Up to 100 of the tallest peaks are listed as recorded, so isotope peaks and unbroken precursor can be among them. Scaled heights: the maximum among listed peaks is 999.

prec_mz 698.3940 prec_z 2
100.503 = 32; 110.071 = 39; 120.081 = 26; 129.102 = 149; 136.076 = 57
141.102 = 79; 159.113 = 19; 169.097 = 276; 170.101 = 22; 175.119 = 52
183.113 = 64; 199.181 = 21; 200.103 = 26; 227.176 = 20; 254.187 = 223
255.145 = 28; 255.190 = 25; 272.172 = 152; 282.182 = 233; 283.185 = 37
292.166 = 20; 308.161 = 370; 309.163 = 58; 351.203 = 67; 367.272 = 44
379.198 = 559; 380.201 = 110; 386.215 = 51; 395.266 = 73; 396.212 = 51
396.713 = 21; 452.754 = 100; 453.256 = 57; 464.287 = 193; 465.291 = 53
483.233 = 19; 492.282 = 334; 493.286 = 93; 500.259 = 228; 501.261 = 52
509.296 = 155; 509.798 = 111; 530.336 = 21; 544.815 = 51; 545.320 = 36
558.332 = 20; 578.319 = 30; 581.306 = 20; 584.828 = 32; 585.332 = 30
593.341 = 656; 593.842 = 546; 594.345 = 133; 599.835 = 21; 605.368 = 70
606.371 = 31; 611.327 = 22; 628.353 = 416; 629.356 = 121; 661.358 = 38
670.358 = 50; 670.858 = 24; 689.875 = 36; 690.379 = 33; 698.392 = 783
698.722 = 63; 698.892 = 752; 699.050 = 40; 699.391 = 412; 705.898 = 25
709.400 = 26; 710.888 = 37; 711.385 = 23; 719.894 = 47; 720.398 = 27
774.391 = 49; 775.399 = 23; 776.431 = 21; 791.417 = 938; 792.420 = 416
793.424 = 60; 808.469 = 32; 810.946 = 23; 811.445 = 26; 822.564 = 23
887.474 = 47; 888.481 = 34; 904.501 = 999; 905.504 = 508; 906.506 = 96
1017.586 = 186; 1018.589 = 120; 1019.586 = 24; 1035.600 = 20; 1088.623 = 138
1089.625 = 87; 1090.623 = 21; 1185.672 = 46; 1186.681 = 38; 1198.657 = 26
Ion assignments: y1 +R (175.12); y2 +P (272.17); y3 +N (386.22); y4 +N (500.26); y5 +K (628.35); y6 +Y (791.42); y6++ (396.21); y7 +L (904.50); y7++ (452.75); y8 +I (1017.59); y8++ (509.30); y9 +A (1088.62); y9++ (544.82); y10 +P (1185.67); y10++ (593.34); b3 +[Gln->pyro-Glu]-QVP (308.16); b4 +A (379.20); b5 +I (492.28); b6 +L (605.37); y2-NH3 (255.15); y4-NH3 (483.23); y6-NH3 (774.39); y7-NH3 (887.47); y10-NH3++ (584.83); a2 (183.11); a4 (351.20); a5 (464.29); p-NH3++ (689.88); p++ (698.39); PA-CO internal (141.10); PA internal (169.10); IL-CO internal (199.18); IL internal (227.18); PAI internal (282.18); YK internal (292.17); PAIL internal (395.27); PAILY internal (558.33); Imm-Y (136.08); PA internal M+1 (170.10); PAI internal M+1 (283.19); b3 M+1 (309.16); b4 M+1 (380.20); y6++ M+1 (396.71); y7++ M+1 (453.26); a5 M+1 (465.29); b5 M+1 (493.29); y4 M+1 (501.26); y8++ M+1 (509.80); y9++ M+1 (545.32); y10-NH3++ M+1 (585.33); y10++ M+1 (593.84); y10++ M+2 (594.35); b6 M+1 (606.37); y5 M+1 (629.36); p-NH3++ M+1 (690.38); p++ M+1 (698.89); p++ M+2 (699.39); y6-NH3 M+1 (775.40); y6 M+1 (792.42); y6 M+2 (793.42); y7-NH3 M+1 (888.48); y7 M+1 (905.50); y7 M+2 (906.51); y8 M+1 (1018.59); y8 M+2 (1019.59); y9 M+1 (1089.63); y9 M+2 (1090.62); y10 M+1 (1186.68)
Suggested sequence: [Gln->pyro-Glu]-QVPAILYKNNPR (confidence 99%)
Modified residues: cyclisation to pyroglutamate on the N-terminus
Chemical formula: C64H102N18O17
Theoretical neutral mass: 1394.7670 Da
Intensity explained: 90%
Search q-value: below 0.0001
Species: Akkermansia muciniphila
Observed mass: 1394.773 Da

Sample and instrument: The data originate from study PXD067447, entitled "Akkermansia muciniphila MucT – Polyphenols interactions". Organism of origin: Akkermansia muciniphila ATCC BAA-835. The sample: strain: MucT (ATCC BAA-835); material: cells; medium: basal medium; treatment: vehicle control; time: 21 h. Proteolysis was carried out with trypsin. Peptides were fragmented with HCD and the spectra were recorded on Orbitrap Exploris 480.